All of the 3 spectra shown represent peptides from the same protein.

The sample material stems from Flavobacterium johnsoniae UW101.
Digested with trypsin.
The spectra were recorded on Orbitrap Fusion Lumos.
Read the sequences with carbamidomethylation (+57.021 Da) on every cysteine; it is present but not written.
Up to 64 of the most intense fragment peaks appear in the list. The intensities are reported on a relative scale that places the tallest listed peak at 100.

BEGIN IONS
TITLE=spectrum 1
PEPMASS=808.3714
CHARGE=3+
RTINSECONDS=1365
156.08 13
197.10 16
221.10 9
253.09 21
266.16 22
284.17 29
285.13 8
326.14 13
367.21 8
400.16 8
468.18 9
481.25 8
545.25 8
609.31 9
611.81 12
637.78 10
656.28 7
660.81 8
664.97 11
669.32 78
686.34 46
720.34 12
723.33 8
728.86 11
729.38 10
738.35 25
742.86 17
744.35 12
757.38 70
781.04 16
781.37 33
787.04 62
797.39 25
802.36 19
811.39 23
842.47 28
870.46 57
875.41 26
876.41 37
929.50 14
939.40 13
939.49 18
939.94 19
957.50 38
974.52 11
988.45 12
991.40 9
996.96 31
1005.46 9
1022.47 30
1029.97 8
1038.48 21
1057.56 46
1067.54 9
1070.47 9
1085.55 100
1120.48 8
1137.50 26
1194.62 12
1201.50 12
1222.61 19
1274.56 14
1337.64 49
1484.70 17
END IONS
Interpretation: GRELTEALSQHDFHEQNM(+15.99)HK
Probability correct: 0.99
Matched peaks:
197.10,b2-NH3
253.09,internal HD
266.16,y2-H2O
284.17,y2
285.13,internal FH
326.14,b3-NH3
367.21,y3-CH4SO
400.16,internal HDF
468.18,internal SQHD
481.25,y4-CH4SO
545.25,y4
609.31,y5-CH4SO
611.81,b11 2+
656.28,y5-NH3
660.81,b12-NH3 2+
669.32,b12 2+
686.34,b6
738.35,y6-CH4SO
742.86,b13 2+
757.38,b7
787.04,prec-CH4SO 3+
811.39,b14 2+
842.47,a8
870.46,b8
875.41,y7-CH4SO
929.50,a9
939.40,y7
939.49,b9-H2O
939.94,b16 2+
957.50,b9
988.45,b17-NH3 2+
996.96,b17 2+
1022.47,y8-CH4SO
1057.56,a10
1067.54,b10-H2O
1070.47,b18 2+
1085.55,b10
1137.50,y9-CH4SO
1194.62,a11
1201.50,y9
1222.61,b11
1274.56,y10-CH4SO
1337.64,b12
1484.70,b13

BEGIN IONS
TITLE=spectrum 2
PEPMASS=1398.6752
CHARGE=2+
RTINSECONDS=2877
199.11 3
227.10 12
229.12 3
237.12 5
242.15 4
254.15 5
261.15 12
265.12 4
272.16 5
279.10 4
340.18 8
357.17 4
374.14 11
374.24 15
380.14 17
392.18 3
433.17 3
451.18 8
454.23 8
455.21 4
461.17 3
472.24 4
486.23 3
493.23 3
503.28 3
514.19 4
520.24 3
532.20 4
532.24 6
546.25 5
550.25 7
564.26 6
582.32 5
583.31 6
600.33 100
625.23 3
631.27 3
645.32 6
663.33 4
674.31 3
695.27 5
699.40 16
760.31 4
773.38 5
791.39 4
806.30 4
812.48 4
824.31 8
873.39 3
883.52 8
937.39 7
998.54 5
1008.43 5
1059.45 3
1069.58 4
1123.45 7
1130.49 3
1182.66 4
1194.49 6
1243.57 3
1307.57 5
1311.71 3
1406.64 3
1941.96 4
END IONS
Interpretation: VATYDLQPEM(+15.99)SAYELADALVPELNK
Probability correct: 0.99
Matched peaks:
199.11,internal PE-CO
227.10,internal PE
229.12,internal DL
237.12,internal TY-CO
242.15,internal LQ
254.15,b3-H2O
261.15,y2
265.12,internal TY
272.16,b3
279.10,internal YD
340.18,internal PEL
357.17,internal DLQ
374.14,internal PEM(+15.99)
374.24,y3
380.14,internal TYD
392.18,internal YDL
451.18,internal ATYD
454.23,internal DLQP
461.17,internal PEM(+15.99)S
493.23,internal TYDL
503.28,y4
520.24,internal YDLQ
532.20,internal PEM(+15.99)SA
532.24,b5-H2O
550.25,b5
582.32,y5-H2O
583.31,y5-NH3
600.33,y5
645.32,b6-H2O
663.33,b6
695.27,internal PEM(+15.99)SAY
699.40,y6
773.38,b7-H2O
791.39,b7
812.48,y7
883.52,y8
998.54,y9
1069.58,y10
1182.66,y11
1311.71,y12
1941.96,y18-CH4SO

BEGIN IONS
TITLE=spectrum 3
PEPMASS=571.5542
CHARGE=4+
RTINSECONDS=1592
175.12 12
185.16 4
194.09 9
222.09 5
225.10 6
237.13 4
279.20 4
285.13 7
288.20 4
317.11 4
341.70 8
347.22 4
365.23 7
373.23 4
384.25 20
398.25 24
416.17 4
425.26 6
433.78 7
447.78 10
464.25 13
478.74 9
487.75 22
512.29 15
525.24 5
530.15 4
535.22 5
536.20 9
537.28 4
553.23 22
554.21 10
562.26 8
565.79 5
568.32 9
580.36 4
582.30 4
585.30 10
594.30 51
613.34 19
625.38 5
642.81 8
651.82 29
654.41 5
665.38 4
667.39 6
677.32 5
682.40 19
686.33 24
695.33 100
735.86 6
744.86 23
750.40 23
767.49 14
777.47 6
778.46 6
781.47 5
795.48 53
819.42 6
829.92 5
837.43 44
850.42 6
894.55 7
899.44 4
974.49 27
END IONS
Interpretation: KVHFLGLVSDGGVHSHTSHLR
Probability correct: 0.99
Matched peaks:
175.12,y1
225.10,internal HS
237.13,internal VH
285.13,internal HF
288.20,y2
317.11,internal SDGG
341.70,b6 2+
365.23,b3
398.25,b7 2+
425.26,y3
447.78,b8 2+
478.74,y8-H2O 2+
487.75,y8 2+
512.29,b4
537.28,y9 2+
565.79,y10 2+
585.30,y11-H2O 2+
594.30,y11 2+
613.34,y5
625.38,b5
642.81,y12-H2O 2+
651.82,y12 2+
654.41,a6
665.38,b6-NH3
682.40,b6
686.33,y13-H2O 2+
695.33,y13 2+
735.86,y14-H2O 2+
744.86,y14 2+
750.40,y6
767.49,a7
777.47,b7-H2O
778.46,b7-NH3
795.48,b7
819.42,y7-H2O
829.92,y16 2+
837.43,y7
894.55,b8
974.49,y8

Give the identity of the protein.
2,3-bisphosphoglycerate-independent phosphoglycerate mutase (gpmI, A5FJ26).

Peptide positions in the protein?
KVHFLGLVSDGGVHSHTSHLR (109-129), GRELTEALSQHDFHEQNMHK (263-282), VATYDLQPEMSAYELADALVPELNK (361-385).

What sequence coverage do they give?
They cover 13% of the protein, 66 of its 505 residues.